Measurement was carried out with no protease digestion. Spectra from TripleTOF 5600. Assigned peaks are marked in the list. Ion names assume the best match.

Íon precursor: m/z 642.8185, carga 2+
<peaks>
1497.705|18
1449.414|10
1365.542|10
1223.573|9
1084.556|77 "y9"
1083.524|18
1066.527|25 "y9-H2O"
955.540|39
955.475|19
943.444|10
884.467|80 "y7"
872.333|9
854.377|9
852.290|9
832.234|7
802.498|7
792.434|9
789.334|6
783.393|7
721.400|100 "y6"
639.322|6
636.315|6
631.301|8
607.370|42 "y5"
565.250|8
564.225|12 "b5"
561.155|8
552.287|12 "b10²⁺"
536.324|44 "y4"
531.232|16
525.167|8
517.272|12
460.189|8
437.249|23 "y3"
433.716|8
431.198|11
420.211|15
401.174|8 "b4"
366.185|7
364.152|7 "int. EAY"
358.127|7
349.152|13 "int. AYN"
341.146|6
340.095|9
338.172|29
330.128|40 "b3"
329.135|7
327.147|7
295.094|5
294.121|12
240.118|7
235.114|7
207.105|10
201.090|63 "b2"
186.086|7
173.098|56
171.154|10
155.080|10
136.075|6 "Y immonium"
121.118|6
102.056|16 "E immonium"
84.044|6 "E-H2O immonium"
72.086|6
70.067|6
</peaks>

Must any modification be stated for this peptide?
No, nothing to report.

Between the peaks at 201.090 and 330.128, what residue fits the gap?
The spacing of 129.038 matches glutamate (E), whose residue mass is 129.043.

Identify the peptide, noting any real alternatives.
AEEAYNAVVRY - 0.99

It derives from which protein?
Formin-like protein 3 (FMNL3, Q8IVF7), residues 891 to 901.